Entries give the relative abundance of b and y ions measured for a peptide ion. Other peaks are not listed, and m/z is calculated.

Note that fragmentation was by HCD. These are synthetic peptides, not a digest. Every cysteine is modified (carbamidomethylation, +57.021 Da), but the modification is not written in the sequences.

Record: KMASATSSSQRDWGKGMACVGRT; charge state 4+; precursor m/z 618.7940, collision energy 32
120.066 19 y1
260.143 8 b2
333.188 12 y3
432.257 15 y4
490.244 8 y9++
518.755 8 y10++
560.270 4 b16+++
568.280 12 b11++
590.297 8 b6
592.287 35 y5
599.282 8 y16+++
603.951 4 b17+++
611.795 31 y11++
625.793 15 b12++
628.293 12 y17+++
661.976 23 y18+++
663.324 42 y6
677.329 8 b7
685.655 15 y19+++
714.665 46 y20+++
718.833 8 b13++
733.003 8 b21+++
738.344 100 y21+++
747.344 15 b14++
782.025 50 y22+++
794.365 8 y7
811.388 19 y14++
851.386 38 y8
898.420 12 y16++
941.936 27 y17++
992.460 27 y18++
1027.978 12 y19++
1071.494 23 y20++

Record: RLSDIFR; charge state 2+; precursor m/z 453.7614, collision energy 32
175.119 52 y1
322.187 6 y2
435.271 65 y3
472.251 100 b4
550.298 6 y4
585.336 46 b5
637.330 21 y5
732.404 25 b6
750.414 31 y6

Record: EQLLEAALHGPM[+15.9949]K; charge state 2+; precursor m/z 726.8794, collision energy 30
147.113 8 y1
258.108 100 b2
294.148 2 y2
371.193 57 b3
385.205 3 y7++
391.201 14 y3
448.222 52 y4
484.277 9 b4
485.245 6 y9++
541.787 14 y10++
585.281 35 y5
598.329 22 y11++
613.319 5 b5
662.358 3 y12++
684.356 5 b6
698.365 23 y6
755.393 7 b7
769.403 33 y7
840.440 68 y8
868.477 3 b8
969.482 97 y9
1005.536 8 b9
1062.558 5 b10
1082.566 68 y10
1195.650 43 y11